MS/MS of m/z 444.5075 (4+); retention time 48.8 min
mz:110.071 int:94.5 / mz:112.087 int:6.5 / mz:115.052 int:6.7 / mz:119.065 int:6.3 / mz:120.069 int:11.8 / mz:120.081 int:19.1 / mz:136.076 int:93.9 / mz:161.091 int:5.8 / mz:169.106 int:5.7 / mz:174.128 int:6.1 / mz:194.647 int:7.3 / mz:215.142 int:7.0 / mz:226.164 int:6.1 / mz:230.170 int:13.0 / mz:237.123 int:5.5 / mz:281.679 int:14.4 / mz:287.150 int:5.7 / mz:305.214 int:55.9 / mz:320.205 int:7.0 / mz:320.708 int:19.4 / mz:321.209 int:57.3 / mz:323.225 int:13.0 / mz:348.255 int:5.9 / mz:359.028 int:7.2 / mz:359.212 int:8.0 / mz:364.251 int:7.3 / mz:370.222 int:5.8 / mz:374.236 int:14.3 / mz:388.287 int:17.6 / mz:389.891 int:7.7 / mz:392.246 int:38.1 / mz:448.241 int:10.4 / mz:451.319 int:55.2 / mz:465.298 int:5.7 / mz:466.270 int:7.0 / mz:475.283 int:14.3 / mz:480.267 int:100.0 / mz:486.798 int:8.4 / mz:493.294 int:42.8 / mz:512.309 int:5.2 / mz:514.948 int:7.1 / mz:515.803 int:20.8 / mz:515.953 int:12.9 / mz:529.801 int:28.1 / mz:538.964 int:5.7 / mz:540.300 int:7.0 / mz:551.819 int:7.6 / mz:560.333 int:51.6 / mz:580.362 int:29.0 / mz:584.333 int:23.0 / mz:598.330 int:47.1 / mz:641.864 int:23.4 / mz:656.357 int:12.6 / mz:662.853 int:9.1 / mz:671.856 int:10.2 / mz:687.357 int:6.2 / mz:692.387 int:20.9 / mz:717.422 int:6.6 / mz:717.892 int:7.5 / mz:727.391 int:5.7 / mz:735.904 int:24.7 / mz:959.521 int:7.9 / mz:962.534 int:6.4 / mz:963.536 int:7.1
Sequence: [TMTpro]-STYFRVHEK[TMTpro]
Estimated confidence: high
Not ruled out: none
Modifications: a TMTpro tag on the N-terminus and a TMTpro tag on K9 | Theoretical neutral mass: 1774.0023 Da | Error: -0.8 ppm | Matched intensity: 67% | Taxon: Homo sapiens
Peak assignments: 110.071 is immonium H, 112.087 is immonium R-17, 120.081 is immonium F, 136.076 is immonium Y, 226.164 is y1^2+, 281.679 is y2-18^2+, 305.214 is cleaved tag, 359.212 is y3^2+, 364.251 is a1, 392.246 is b1, 451.319 is y1, 465.298 is a2, 475.283 is b2-18, 480.267 is b5^2+, 486.798 is y5^2+, 493.294 is b2, 529.801 is b6^2+, 540.300 is FRVH internal, 551.819 is y6-17^2+, 560.333 is y6^2+, 580.362 is y2, 598.330 is b7^2+, 641.864 is y7^2+, 656.357 is b3, 662.853 is b8^2+, 692.387 is y8^2+, 717.422 is y3, 959.521 is b5

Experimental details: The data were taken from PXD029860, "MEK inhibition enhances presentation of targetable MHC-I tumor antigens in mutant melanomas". Species of origin: Homo sapiens. Protease used: trypsin. The fragmentation method was HCD, and the measurements were made on Orbitrap Exploris 480.